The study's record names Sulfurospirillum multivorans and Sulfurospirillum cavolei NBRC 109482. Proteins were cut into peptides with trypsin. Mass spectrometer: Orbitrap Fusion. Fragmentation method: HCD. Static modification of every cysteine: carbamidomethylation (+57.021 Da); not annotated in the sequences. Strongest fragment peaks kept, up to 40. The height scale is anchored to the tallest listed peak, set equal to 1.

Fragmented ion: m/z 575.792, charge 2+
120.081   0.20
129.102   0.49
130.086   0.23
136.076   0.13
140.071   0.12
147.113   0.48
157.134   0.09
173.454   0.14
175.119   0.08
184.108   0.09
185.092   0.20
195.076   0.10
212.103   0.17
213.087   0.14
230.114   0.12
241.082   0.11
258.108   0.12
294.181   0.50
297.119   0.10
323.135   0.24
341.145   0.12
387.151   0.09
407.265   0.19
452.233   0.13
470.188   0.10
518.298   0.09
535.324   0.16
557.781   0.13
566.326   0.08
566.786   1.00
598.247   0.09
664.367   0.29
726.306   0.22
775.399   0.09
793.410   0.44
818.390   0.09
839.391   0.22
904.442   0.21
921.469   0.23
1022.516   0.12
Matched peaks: 147.11 = y1 | 294.18 = y2 | 407.27 = y3 | 535.32 = y4 | 664.37 = y5 | 793.41 = y6 | 921.47 = y7 | 1022.52 = y8 | 230.11 = b2 | 129.10 = y1-H2O | 130.09 = y1-NH3 | 518.30 = y4-NH3 | 775.40 = y6-H2O | 904.44 = y7-NH3 | 452.23 = y7-H2O++ | 212.10 = b2-H2O | 213.09 = b2-NH3 | 341.15 = b3-NH3 | 470.19 = b4-NH3 | 598.25 = b5-H2O | 726.31 = b6-H2O | 839.39 = b7-H2O | 566.79 = p-H2O++ | 258.11 = internal QE | 387.15 = internal QEE | 120.08 = Imm-F
Likeliest peptide: QTQEEQLFK, 0.99
Modified residues: none
Elemental formula: C50H79N13O18
Calculated mass: 1149.5666 Da
Source protein: Signal transduction histidine-protein kinase (SMUL_2736, A0AA86AQQ3)
Residues: 159-167
Species: Sulfurospirillum multivorans
Precursor neutral mass: 1149.569 Da